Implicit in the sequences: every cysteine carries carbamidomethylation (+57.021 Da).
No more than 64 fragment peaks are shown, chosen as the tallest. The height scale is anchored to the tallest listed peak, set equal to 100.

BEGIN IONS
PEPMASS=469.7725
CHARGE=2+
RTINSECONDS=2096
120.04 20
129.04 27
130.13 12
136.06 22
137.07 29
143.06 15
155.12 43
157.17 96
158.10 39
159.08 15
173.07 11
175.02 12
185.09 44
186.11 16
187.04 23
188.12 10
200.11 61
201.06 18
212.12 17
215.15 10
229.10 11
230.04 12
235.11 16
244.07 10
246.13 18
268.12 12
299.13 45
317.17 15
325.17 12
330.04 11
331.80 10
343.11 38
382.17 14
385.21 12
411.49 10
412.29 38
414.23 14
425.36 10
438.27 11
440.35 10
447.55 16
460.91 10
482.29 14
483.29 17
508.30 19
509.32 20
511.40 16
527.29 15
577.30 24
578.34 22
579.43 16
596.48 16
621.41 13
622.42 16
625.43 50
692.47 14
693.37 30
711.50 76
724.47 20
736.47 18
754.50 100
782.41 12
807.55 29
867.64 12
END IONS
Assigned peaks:
| m/z | ion |
|---|---|
| 155.12 | y1 |
| 212.12 | y2 |
| 299.13 | y3 |
| 412.29 | y4 |
| 511.40 | y5 |
| 625.43 | y6 |
| 754.50 | y7 |
| 867.64 | y8 |
| 185.09 | b2 |
| 527.29 | b5 |
| 509.32 | b5-H2O |
| 622.42 | b6-H2O |
| 157.17 | a2 |
| 460.91 | parent-H2O²⁺ |
Peptide call: ALENVLSGK[Label:13C(6)15N(2)], 99%
Mods: a heavy SILAC label on K9
Elemental formula: C34[13C]6H71N9[15N]2O14
Monoisotopic mass: 937.5324 Da
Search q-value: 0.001
Protein match: NADH dehydrogenase [ubiquinone] 1 alpha subcomplex subunit 2 (NDUFA2, O43678)
Location: 90-98
Measured neutral mass: 937.530 Da
Residues whose order the peaks leave open: none

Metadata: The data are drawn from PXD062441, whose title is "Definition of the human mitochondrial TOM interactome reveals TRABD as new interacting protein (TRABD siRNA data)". The sample is from Homo sapiens. The sample: strain: HEK293 Flp-In T-REx; material: whole cell lysate; medium: SILAC DMEM high glucose with 10% dialyzed FBS; time: 72 h after siRNA transfection; silac mix: TRABD siRNA versus non-targeting siRNA. The peptides come from proteins digested with trypsin. Recorded with HCD fragmentation (instrument: Orbitrap Ascend). The fragment scans are low resolution (about ±0.5 m/z).